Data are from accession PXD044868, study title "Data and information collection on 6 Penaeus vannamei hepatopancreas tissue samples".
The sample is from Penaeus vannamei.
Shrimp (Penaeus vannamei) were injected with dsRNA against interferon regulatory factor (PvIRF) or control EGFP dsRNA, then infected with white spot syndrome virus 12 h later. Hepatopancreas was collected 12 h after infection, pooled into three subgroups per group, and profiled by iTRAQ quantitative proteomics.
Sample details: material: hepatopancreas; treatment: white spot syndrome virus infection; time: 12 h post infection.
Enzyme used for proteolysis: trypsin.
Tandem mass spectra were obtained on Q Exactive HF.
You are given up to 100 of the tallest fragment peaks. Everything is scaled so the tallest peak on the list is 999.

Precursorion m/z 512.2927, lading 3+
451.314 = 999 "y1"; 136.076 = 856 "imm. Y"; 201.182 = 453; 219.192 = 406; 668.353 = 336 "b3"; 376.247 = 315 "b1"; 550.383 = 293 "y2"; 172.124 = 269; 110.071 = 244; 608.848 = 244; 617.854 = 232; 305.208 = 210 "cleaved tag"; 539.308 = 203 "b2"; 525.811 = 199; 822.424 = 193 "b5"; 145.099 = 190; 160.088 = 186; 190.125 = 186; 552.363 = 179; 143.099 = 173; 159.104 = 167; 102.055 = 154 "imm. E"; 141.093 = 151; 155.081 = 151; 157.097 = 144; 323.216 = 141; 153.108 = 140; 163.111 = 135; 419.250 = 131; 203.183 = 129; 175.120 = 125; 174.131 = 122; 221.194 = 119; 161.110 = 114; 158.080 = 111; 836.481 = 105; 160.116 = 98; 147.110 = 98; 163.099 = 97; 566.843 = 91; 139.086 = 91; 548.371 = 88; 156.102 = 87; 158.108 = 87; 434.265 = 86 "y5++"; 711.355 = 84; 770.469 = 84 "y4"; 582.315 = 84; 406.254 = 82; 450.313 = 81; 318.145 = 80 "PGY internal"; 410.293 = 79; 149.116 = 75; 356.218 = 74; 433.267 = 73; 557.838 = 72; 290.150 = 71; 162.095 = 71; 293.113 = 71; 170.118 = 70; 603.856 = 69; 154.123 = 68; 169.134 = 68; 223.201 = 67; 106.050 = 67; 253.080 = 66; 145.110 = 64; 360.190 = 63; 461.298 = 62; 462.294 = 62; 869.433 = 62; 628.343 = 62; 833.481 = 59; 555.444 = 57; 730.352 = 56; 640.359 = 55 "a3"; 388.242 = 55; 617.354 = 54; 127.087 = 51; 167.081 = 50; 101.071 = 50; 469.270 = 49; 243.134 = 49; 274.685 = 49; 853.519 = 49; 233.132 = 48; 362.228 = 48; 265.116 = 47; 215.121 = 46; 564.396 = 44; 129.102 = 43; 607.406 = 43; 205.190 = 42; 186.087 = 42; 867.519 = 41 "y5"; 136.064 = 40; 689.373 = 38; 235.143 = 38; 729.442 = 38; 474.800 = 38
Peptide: [iTRAQ8plex]-AYEPGYVK[iTRAQ8plex]
Reliability: very strong
Lower-ranked matches: n/a
Precursor mass error: -5.8 ppm; Intensity explained: 31%; Species: Penaeus vannamei; Measured neutral mass: 1533.856 Da; Stretches of unproven order: none